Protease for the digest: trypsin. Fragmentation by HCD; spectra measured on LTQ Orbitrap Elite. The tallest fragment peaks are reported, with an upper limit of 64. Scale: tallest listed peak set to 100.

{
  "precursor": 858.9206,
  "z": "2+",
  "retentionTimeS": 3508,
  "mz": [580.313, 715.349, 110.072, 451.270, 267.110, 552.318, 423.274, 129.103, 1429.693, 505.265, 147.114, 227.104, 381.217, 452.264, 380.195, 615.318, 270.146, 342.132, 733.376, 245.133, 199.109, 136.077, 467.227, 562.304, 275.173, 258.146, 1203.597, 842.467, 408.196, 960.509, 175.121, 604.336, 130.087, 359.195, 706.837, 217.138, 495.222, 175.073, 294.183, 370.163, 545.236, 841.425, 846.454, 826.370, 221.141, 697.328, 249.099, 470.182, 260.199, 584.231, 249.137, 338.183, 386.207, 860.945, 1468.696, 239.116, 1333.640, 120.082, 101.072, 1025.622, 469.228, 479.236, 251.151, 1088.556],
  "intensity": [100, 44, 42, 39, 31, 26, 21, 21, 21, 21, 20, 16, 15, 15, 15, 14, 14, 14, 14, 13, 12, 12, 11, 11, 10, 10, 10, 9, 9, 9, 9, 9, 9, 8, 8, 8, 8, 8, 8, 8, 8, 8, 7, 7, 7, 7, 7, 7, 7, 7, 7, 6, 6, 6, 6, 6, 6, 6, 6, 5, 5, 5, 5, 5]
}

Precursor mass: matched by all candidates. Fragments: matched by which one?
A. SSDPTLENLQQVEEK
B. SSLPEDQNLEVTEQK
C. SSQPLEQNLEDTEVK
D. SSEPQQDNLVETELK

Answer: B
Looking at matched b and y ions, we get 3 for A, 12 for B, 2 for C and 3 for D.

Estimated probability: 0.99
Assigned peaks: 101.072: Q immonium, 129.103: y1-H2O, 130.087: y1-NH3, 147.114: y1, 175.073: b2, 258.146: y2-NH3, 270.146: b3-H2O, 275.173: y2, 342.132: int(PED), 386.207: y3-H2O, 505.265: y4, 584.231: int(PEDQN), 604.336: y5, 706.837: y12-NH3++, 715.349: y12++, 733.376: y6, 846.454: y7, 960.509: y8, 1088.556: y9, 1203.597: y10, 1429.693: y12